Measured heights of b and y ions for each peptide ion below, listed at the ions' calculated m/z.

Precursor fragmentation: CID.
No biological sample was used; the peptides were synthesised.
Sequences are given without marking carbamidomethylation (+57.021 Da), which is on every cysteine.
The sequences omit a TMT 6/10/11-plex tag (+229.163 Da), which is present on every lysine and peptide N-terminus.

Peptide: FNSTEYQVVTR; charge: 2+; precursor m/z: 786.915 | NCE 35
276.167 1 <y2>
301.685 1 <y5^2>
375.235 3 <y3>
377.239 12 <b1>
447.738 1 <y7^2>
474.303 4 <y4>
491.282 8 <b2>
541.777 2 <y9^2>
578.314 7 <b3>
602.362 5 <y5>
679.361 10 <b4>
765.425 100 <y6>
808.404 51 <b5>
894.468 7 <y7>
971.467 11 <b6>
995.516 12 <y8>
1082.548 14 <y9>
1099.526 19 <b7>
1196.591 22 <y10>
1198.594 16 <b8>
1297.663 10 <b9>
1398.710 8 <b10>

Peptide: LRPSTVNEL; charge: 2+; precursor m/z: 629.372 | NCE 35
342.224 3 <b4^2>
343.254 5 <b1>
375.187 5 <y3>
392.748 5 <b5^2>
442.282 7 <b6^2>
458.248 3 <y8^2>
499.355 47 <b2>
563.825 100 <b8^2>
575.304 1 <y5>
596.408 4 <b3>
759.388 8 <y7>
784.488 4 <b5>
883.556 16 <b6>
915.489 5 <y8>
997.599 13 <b7>
1126.642 4 <b8>

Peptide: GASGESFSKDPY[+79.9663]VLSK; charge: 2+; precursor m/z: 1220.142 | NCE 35
376.276 2 <y1>
445.261 1 <b3>
463.308 3 <y2>
576.392 3 <y3>
631.325 4 <b5>
675.460 2 <y4>
712.875 3 <b10^2>
718.357 2 <b6>
865.425 4 <b7>
904.984 1 <y11^2>
918.490 5 <y5>
932.450 1 <b13^2>
952.457 2 <b8>
998.016 6 <y13^2>
1015.543 82 <y6>
1032.508 1 <b15^2>
1041.532 2 <y14^2>
1077.050 1 <y15^2>
1130.570 6 <y7>
1309.715 7 <b9>
1424.742 100 <b10>
1487.828 1 <y8>
1574.859 2 <y9>
1808.960 2 <y11>
1863.893 1 <b13>
1976.977 2 <b14>

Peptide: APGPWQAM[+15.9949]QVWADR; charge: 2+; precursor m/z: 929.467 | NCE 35
301.207 27 <b1>
547.262 13 <y4>
702.330 7 <y11^2>
738.414 7 <b5>
774.389 7 <y6>
779.367 100 <y13^2>
866.472 7 <b6>
992.462 13 <y8>
1311.672 7 <b10>
1557.727 40 <y13>
1683.815 13 <b13>

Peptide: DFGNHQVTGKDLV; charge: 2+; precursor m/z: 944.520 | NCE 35
345.197 9 <b1>
346.197 1 <y3>
464.727 2 <b6^2>
492.266 3 <b2>
544.829 2 <y8^2>
549.287 2 <b3>
663.330 8 <b4>
703.455 2 <y4>
760.477 9 <y5>
771.925 24 <b10^2>
800.389 10 <b5>
829.439 100 <b11^2>
861.524 17 <y6>
885.981 25 <b12^2>
928.447 10 <b6>
960.593 9 <y7>
1027.516 9 <b7>
1088.651 7 <y8>
1128.564 2 <b8>
1185.585 1 <b9>
1225.710 6 <y9>
1339.753 2 <y10>
1396.775 3 <y11>
1543.843 5 <y12>